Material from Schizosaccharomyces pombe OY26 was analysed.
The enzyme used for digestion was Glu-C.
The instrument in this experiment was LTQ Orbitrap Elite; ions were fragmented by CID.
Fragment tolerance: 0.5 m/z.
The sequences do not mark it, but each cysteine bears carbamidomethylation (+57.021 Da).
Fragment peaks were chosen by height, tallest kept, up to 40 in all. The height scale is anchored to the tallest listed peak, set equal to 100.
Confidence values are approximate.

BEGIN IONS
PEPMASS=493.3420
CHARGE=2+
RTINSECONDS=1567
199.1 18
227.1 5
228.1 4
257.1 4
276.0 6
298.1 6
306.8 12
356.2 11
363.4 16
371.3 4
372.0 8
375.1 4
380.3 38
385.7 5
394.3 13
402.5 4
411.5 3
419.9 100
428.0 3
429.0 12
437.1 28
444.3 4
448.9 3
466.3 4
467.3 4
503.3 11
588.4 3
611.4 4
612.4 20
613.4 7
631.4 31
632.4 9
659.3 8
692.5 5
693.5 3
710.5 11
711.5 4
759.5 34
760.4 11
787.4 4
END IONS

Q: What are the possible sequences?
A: {"LLKKKVKE": "99%"}

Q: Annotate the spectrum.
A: a2 199.1, b2 227.1, y2 276.0, y3 375.1, y6^2+ 380.3, b7^2+ 419.9, y7^2+ 437.1, b4-NH3 466.3, y4 503.3, b5 611.4, y5 631.4, y5 iso1 632.4, b6-H2O 692.5, b6 710.5, b6 iso1 711.5, y6 759.5, y6 iso1 760.4

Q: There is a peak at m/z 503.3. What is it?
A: m/z 503.3 is identified as y4, representing the last 4 residues (KVKE), charge 1+.

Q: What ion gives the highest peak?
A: The peak at m/z 419.9 is b7^2+: the first 7 residues (LLKKKVK), charge 2+.